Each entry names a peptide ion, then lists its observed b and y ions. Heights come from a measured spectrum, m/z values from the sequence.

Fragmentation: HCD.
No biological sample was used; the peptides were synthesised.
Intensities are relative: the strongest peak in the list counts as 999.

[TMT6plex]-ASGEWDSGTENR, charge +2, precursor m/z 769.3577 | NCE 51
- 175.119 | 999 <y1>
- 289.162 | 569 <y2>
- 301.207 | 629 <b1>
- 388.239 | 400 <b2>
- 418.204 | 60 <y3>
- 445.261 | 440 <b3>
- 519.252 | 50 <y4>
- 574.303 | 969 <b4>
- 576.274 | 50 <y5>
- 663.306 | 360 <y6>
- 760.383 | 60 <b5>
- 778.333 | 20 <y7>
- 875.410 | 260 <b6>
- 962.442 | 30 <b7>
- 1019.463 | 30 <b8>

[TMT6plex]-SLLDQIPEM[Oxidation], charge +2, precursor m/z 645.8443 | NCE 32
- 166.053 | 260 <y1>
- 295.096 | 70 <y2>
- 392.149 | 839 <y3>
- 430.286 | 50 <b2>
- 505.233 | 30 <y4>
- 543.370 | 70 <b3>
- 658.397 | 340 <b4>
- 786.456 | 999 <b5>
- 899.540 | 629 <b6>
- 1125.635 | 60 <b8>

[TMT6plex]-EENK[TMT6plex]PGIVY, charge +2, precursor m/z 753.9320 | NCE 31
- 182.081 | 20 <y1>
- 281.150 | 20 <y2>
- 359.213 | 90 <b1>
- 480.282 | 290 <b4^2+>
- 488.255 | 100 <b2>
- 528.808 | 30 <b5^2+>
- 548.308 | 90 <y5>
- 557.319 | 400 <b6^2+>
- 602.298 | 80 <b3>
- 613.861 | 999 <b7^2+>
- 663.395 | 749 <b8^2+>
- 905.566 | 50 <y6>
- 959.556 | 90 <b4>
- 1019.609 | 50 <y7>
- 1113.630 | 10 <b6>
- 1148.651 | 50 <y8>
- 1226.714 | 10 <b7>

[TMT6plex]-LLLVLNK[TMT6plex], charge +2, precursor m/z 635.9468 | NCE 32
- 343.254 | 999 <b1>
- 376.276 | 340 <y1>
- 456.338 | 969 <b2>
- 490.319 | 589 <y2>
- 569.422 | 989 <b3>
- 603.403 | 969 <y3>
- 668.491 | 829 <b4>
- 702.471 | 859 <y4>
- 781.575 | 380 <b5>
- 815.555 | 739 <y5>
- 895.618 | 150 <b6>
- 928.639 | 889 <y6>

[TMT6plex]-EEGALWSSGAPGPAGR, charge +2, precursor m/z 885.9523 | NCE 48
- 175.119 | 559 <y1>
- 232.140 | 140 <y2>
- 303.178 | 40 <y3>
- 359.213 | 929 <b1>
- 400.230 | 200 <y4>
- 457.252 | 100 <y5>
- 488.255 | 559 <b2>
- 545.277 | 859 <b3>
- 554.305 | 360 <y6>
- 616.314 | 999 <b4>
- 625.342 | 50 <y7>
- 682.363 | 90 <y8>
- 729.398 | 490 <b5>
- 769.395 | 70 <y9>
- 856.427 | 70 <y10>
- 915.477 | 60 <b6>
- 1002.509 | 30 <b7>
- 1042.506 | 40 <y11>
- 1146.563 | 20 <b9>
- 1155.591 | 10 <y12>
- 1283.649 | 20 <y14>

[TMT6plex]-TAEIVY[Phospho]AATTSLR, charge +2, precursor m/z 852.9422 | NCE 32
- 175.119 | 779 <y1>
- 288.203 | 170 <y2>
- 331.218 | 659 <b1>
- 375.235 | 260 <y3>
- 402.255 | 460 <b2>
- 476.283 | 240 <y4>
- 531.298 | 999 <b3>
- 577.330 | 200 <y5>
- 644.382 | 559 <b4>
- 648.367 | 100 <y6>
- 719.405 | 130 <y7>
- 743.450 | 460 <b5>
- 962.434 | 210 <y8>
- 986.480 | 160 <b6>
- 1057.517 | 130 <b7>
- 1061.503 | 310 <y9>
- 1128.554 | 190 <b8>
- 1174.587 | 310 <y10>
- 1303.629 | 120 <y11>
- 1330.649 | 50 <b10>
- 1374.667 | 230 <y12>

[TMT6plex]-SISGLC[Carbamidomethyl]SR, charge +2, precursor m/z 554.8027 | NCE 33
- 175.119 | 879 <y1>
- 262.151 | 230 <y2>
- 317.202 | 729 <b1>
- 422.182 | 80 <y3>
- 430.286 | 430 <b2>
- 517.318 | 280 <b3>
- 535.266 | 40 <y4>
- 574.340 | 889 <b4>
- 592.287 | 220 <y5>
- 679.319 | 500 <y6>
- 687.424 | 999 <b5>
- 792.403 | 330 <y7>
- 847.455 | 430 <b6>
- 934.487 | 230 <b7>

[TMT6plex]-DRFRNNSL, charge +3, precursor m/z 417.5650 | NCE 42
- 132.102 | 949 <y1>
- 219.134 | 375 <y2>
- 251.153 | 999 <b2^2+>
- 324.687 | 225 <b3^2+>
- 402.738 | 549 <b4^2+>
- 447.220 | 125 <y4>
- 453.749 | 175 <y7^2+>
- 459.759 | 749 <b5^2+>
- 501.298 | 100 <b2>
- 516.780 | 275 <b6^2+>
- 648.367 | 275 <b3>
- 750.389 | 150 <y6>